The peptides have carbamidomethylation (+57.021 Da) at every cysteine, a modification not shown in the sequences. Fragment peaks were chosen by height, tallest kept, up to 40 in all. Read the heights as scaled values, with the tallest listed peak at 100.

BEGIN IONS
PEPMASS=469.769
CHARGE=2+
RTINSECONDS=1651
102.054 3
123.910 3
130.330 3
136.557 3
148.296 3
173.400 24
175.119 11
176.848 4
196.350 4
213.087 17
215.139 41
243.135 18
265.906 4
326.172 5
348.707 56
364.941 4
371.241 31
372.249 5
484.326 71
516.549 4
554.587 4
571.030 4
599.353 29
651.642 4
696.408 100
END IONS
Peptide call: IEPDLPVR
Conf.: 0.99
Explained intensity: 84%
Bonds covered: 5 of 7
Source protein: N-alpha-acetyl-L-2,4-diaminobutyric acid deacetylase (doeB, A0A0D8FQJ0)
Observed mass: 937.523 Da
Termini: one end was not made by the enzyme
Matched peaks:
  102.054 imm(E)
  175.119 y1+
  213.087 int PD
  215.139 a2+
  243.135 b2+
  326.172 int PDL
  348.707 y6++
  371.241 y3+
  484.326 y4+
  599.353 y5+
  696.408 y6+

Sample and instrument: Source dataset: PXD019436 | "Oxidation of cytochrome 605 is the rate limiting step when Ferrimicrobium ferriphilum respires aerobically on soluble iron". Origin (species): Ferrimicrobium acidiphilum DSM 19497. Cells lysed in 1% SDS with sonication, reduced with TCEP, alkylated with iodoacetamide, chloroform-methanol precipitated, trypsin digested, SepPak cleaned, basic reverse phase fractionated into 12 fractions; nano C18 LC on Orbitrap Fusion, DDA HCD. Digestion protease: trypsin. Acquisition details: instrument Orbitrap Fusion, fragmentation HCD.